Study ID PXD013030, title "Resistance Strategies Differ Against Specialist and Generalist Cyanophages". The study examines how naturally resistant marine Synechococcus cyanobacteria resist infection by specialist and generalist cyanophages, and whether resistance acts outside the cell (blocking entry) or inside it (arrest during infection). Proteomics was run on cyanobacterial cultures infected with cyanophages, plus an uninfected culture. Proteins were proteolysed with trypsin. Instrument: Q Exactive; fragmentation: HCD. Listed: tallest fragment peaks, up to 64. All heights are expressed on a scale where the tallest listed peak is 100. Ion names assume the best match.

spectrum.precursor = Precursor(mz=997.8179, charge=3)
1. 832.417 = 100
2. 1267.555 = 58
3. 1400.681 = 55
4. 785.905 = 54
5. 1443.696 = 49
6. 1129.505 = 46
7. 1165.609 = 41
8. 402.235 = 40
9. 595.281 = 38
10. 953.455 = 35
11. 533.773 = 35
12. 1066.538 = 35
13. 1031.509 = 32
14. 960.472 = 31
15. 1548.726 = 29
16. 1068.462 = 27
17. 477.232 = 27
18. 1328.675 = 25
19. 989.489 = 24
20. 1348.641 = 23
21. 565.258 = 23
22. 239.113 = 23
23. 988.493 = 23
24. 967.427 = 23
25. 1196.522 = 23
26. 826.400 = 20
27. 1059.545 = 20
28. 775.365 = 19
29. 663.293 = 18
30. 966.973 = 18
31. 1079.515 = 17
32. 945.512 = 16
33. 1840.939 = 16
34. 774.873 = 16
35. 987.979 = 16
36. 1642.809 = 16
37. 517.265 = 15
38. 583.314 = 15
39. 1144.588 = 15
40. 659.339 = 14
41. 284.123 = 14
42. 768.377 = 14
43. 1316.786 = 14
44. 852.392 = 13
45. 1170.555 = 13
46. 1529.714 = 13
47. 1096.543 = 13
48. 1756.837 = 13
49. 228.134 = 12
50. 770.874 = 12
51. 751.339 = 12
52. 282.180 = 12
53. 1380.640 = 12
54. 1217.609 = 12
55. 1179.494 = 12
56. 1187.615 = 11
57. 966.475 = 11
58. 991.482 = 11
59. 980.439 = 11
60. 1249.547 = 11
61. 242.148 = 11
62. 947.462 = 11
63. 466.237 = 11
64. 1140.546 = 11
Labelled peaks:
y5	565.258
y6	751.339
y9	1068.462
y10	1196.522
y11	1267.555
y12	1380.640
y14	1548.726
y14++	774.873
b3	242.148
b7	768.377
b9	953.455
b9++	477.232
b10	1066.538
b10++	533.773
b11	1165.609
b11++	583.314
b12	1328.675
b13	1443.696
b14++	770.874
y10-NH3	1179.494
y11-H2O	1249.547
int. LGG	228.134
int. PAI	282.180
int. DPA	284.123
Best candidate: ALGGH(cam)FQGQLVYDPAIAQTSEWADMTK
Conf.: 45%
Close rivals: (cam)-ALGGHFQGQLVYDPAIAQTSEWADMTK - 15%
These differ only in where the modification sits.
Measured neutral mass: 2990.432 Da